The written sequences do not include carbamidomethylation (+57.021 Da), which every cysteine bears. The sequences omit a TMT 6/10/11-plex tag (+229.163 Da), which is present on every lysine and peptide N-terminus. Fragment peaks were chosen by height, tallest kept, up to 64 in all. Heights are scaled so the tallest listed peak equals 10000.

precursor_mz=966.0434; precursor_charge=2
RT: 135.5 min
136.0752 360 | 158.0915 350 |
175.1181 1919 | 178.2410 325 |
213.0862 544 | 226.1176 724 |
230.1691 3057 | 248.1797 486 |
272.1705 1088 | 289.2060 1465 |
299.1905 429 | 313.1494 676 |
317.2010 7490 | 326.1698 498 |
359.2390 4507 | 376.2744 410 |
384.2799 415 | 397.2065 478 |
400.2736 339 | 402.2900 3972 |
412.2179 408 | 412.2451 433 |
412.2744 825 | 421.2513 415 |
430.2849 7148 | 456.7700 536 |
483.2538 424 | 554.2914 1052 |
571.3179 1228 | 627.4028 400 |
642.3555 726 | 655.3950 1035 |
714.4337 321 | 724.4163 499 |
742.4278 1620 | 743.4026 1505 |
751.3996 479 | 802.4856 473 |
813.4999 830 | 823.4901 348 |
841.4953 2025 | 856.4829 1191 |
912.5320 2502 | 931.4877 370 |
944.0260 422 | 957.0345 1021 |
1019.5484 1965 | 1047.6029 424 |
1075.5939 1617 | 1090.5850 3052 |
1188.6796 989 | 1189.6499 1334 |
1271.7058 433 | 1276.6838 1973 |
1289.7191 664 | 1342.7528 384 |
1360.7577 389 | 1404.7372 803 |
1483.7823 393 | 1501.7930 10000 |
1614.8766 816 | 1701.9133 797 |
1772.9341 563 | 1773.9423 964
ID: SLPQSVAYLTAPDLAR
Estimated confidence: 99%
Lower-ranked matches: none close
Mods: only the fixed ones | Elemental formula: C84[13C]4H144N21[15N]O26 | Source protein: Acyl-coenzyme A oxidase (ACOX2, A0ABI7YSE2) | Protein positions: 469-484 | Species: Felis catus | Observed mass: 1930.072 Da | Order not shown by the fragments: P12-D13, L14-A15
Marked peaks: 136.0752 imm(Y); 158.0915 y1-NH3; 175.1181 y1; 213.0862 internal-PD; 226.1176 internal-PQ; 230.1691 tag ion; 289.2060 a1; 313.1494 internal-PQS; 317.2010 b1; 326.1698 internal-PDL; 359.2390 y3; 397.2065 internal-APDL; 402.2900 a2; 412.2179 internal-PQSV; 412.2744 b2-H2O; 430.2849 b2; 483.2538 internal-PQSVA; 554.2914 y5-NH3; 571.3179 y5; 627.4028 a4; 642.3555 y6; 655.3950 b4; 714.4337 a5; 724.4163 b5-H2O; 742.4278 b5; 743.4026 y7; 751.3996 y14++; 813.4999 a6; 823.4901 b6-H2O; 841.4953 b6; 856.4829 y8; 912.5320 b7; 957.0345 parent-H2O++; 1019.5484 y9; 1047.6029 a8; 1075.5939 b8; 1090.5850 y10; 1188.6796 b9; 1189.6499 y11; 1271.7058 b10-H2O; 1276.6838 y12; 1289.7191 b10; 1342.7528 b11-H2O; 1360.7577 b11; 1404.7372 y13; 1483.7823 y14-H2O; 1501.7930 y14; 1614.8766 y15

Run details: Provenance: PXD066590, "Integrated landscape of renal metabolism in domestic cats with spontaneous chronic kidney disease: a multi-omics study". Organism of origin: Felis catus. The study profiles metabolic reprogramming in the kidneys of domestic cats with spontaneous chronic kidney disease, comparing healthy controls, early-stage (IRIS 1/2) and late-stage (IRIS 3/4) CKD. Renal cortex and medulla proteomes were measured with TMT 6-plex multiplexing, with pooled reference channels in every set, alongside serum metabolomics and tissue RNA-seq. Sample conditions: material: kidney cortex. The digestion used trypsin. The instrument in this experiment was Orbitrap Fusion Lumos.